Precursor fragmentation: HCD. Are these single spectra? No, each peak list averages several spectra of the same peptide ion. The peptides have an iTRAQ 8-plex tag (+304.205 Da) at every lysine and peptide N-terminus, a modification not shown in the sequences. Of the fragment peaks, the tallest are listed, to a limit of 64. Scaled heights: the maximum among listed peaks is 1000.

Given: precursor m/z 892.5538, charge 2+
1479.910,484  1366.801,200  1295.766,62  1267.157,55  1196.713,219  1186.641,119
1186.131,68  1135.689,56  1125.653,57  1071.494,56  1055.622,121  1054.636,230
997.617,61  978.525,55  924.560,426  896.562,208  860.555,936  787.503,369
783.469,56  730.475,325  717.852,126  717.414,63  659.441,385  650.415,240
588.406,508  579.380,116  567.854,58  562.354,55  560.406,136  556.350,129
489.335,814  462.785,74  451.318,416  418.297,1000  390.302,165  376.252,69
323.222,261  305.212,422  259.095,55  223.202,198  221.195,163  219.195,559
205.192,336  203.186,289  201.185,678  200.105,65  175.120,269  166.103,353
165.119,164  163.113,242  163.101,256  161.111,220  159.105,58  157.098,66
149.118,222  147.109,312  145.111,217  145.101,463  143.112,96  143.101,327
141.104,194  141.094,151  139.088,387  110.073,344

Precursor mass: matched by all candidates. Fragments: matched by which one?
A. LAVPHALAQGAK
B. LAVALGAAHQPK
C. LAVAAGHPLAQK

LAVAAGHPLAQK, labeled C. Matches among the b and y ions: 8 for A, 9 for B and 19 for C.

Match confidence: confident, 99%
Peak assignments:
b1: 418.297
y5: 860.555
b2: 489.335
b3: 588.406
b7: 924.560
whole tag: 305.212
y1: 451.318
b4: 659.441
b6: 787.503
imm H: 110.073
b5: 730.475
y3: 650.415
y7: 1054.636
y9: 1196.713
a7: 896.562
y11: 1366.801
a1: 390.302
a3: 560.406
y7 isotope: 1055.622
y2: 579.380
b7^2+: 462.785
internal AQ: 200.105
y10: 1295.766
y6: 997.617
b9^2+: 567.854
y8: 1125.653
y2-NH3: 562.354